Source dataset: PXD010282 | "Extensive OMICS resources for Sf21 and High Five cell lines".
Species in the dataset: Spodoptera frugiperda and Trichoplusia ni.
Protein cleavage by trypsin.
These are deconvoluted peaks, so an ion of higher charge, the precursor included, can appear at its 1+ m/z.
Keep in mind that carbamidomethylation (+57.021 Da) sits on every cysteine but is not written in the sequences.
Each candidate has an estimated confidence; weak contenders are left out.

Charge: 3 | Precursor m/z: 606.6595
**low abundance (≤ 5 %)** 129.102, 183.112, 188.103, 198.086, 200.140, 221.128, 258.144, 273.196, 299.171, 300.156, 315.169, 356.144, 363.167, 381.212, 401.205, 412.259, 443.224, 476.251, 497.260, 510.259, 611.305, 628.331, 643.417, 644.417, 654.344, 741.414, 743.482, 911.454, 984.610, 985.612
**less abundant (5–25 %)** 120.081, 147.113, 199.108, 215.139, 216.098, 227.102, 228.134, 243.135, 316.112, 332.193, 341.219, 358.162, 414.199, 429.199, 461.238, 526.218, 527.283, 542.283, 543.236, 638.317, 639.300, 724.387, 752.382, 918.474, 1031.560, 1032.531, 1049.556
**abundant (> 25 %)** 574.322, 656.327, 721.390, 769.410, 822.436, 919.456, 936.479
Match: IEDALNLLNTFLEGQK - 99%
Modified residues: none
Molecular formula: C81H132N20O27
Theoretical neutral mass: 1816.9571 Da
Mass error: -0.2 ppm
Share of listed intensity explained: 87%
Bonds covered: 13 of 15
Measured neutral mass: 1816.957 Da
Peak identities: y1 (147.113) | y3 (332.193) | y4 (461.238) | y5 (574.322) | y6 (721.390) | y7 (822.436) | y8 (936.479) | y9 (1049.556) | b2 (243.135) | b3 (358.162) | b4 (429.199) | b5 (542.283) | b6 (656.327) | b7 (769.410) | y1-H2O (129.102) | y2-NH3 (258.144) | y3-NH3 (315.169) | y4-H2O (443.224) | y8-H2O (918.474) | y8-NH3 (919.456) | y9-H2O (1031.560) | y9-NH3 (1032.531) | b6-H2O (638.317) | b6-NH3 (639.300) | b7-NH3 (752.382) | a2 (215.139) | a4 (401.205) | a6 (628.331) | a7 (741.414) | int(NT-CO) (188.103) | int(NT-H2O) (198.086) | int(LN-CO) (200.140) | int(NT) (216.098) | int(LN) (228.134) | int(ALN) (299.171) | int(DAL) (300.156) | int(EDA) (316.112) | int(LNL) (341.219) | int(NTF) (363.167) | int(ALNL) (412.259) | int(DALN) (414.199) | int(LNTF) (476.251) | immonium F (120.081)